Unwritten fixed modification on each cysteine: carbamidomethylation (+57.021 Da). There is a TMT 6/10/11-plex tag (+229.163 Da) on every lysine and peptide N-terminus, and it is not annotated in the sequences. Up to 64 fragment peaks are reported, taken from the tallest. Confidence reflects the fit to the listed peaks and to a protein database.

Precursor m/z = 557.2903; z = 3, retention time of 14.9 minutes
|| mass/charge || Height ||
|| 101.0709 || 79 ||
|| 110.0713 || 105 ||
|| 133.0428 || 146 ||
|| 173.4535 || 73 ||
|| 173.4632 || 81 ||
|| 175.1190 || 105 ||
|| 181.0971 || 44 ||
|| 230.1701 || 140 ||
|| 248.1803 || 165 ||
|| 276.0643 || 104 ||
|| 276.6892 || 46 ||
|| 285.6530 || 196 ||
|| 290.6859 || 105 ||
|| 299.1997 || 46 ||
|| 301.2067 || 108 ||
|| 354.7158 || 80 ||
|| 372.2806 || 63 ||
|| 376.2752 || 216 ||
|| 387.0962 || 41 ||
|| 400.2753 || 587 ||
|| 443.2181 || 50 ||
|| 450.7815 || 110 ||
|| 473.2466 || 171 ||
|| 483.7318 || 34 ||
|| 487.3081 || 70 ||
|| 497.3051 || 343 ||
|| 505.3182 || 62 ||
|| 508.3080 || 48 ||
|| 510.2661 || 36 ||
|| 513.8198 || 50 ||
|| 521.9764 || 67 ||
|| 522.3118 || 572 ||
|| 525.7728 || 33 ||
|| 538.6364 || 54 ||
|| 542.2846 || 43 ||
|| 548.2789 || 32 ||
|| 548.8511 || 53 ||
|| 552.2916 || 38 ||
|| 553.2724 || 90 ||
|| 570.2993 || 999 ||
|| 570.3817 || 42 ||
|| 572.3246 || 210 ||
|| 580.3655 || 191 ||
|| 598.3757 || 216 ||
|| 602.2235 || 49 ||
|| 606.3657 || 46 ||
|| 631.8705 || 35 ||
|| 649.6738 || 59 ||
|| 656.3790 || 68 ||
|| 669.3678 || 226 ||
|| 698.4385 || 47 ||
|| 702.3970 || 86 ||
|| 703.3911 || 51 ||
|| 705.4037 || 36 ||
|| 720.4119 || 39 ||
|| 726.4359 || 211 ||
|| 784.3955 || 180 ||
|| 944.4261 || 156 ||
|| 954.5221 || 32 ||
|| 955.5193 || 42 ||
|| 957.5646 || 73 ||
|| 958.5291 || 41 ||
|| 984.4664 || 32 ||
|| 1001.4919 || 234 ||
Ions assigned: 175.1190 (y1 +R) | 473.2466 (y4 +PNS) | 570.2993 (y5 +P) | 285.6530 (y5++) | 669.3678 (y6 +V) | 784.3955 (y7 +D) | 944.4261 (y8 +C) | 301.2067 (b1 +A) | 400.2753 (b2 +V) | 598.3757 (b4 +PT) | 726.4359 (b5 +Q) | 1001.4919 (b7 +CD) | 552.2916 (y5-H2O) | 553.2724 (y5-NH3) | 580.3655 (b4-H2O) | 984.4664 (b7-NH3) | 372.2806 (a2) | 570.3817 (a4) | 698.4385 (a5) | 276.0643 (internal CD) | 602.2235 (internal PTQCD) | 101.0709 (immonium Q) | 133.0428 (immonium C(cam)) | 230.1701 (intact tag)
Possible identities:
  AVPTQCDVPPNSR (prob. 0.99)
Modified residues: only the fixed ones; Mass error: +2.0 ppm; Backbone bonds with an ion: 9 of 12; Organism: Homo sapiens; Residues the ladder does not order: P3-T4, P10-S12

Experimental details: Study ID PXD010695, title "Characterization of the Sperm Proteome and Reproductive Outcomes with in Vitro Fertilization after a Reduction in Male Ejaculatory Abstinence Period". The sample was obtained from Homo sapiens. Experimental condition: material: sperm from semen; clinical group: normal. Peptides were produced with trypsin as the protease. These are HCD spectra acquired on Orbitrap Fusion.